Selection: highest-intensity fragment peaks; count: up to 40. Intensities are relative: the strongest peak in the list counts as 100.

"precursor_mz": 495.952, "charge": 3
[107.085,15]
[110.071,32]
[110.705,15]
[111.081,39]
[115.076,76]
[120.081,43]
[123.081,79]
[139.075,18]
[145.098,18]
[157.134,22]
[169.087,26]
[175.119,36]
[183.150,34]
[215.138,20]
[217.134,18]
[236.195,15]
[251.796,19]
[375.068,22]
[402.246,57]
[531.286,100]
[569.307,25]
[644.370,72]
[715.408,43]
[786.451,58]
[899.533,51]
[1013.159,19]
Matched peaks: y1 175.119, y3 402.246, y4 531.286, y5 644.370, y6 715.408, y7 786.451, y8 899.533, b6-H2O 569.307, a2 145.098, Imm-F 120.081
Putative peptide: ATGPFILAALELNR
Confidence: 99%
Mods: none | Formula: C68H112N18O19 | Intensity explained: 52% | Bonds covered: 7 of 13 | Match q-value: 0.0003 | Precursor neutral mass: 1484.834 Da

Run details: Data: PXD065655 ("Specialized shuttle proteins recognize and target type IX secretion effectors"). The sample under study is from Flavobacterium johnsoniae. The sample: strain: CJ1827 (streptomycin-resistant derivative of ATCC 17061); material: cell lysate; medium: Casitone Yeast Extract (CYE); extract: anti-GFP co-immunoprecipitation after DSSO cross-linking. Enzyme used for proteolysis: trypsin. Instrument | Q Exactive Plus. Peaks come from MaxQuant's processed lists, in which most multiply charged fragments are given as 1+.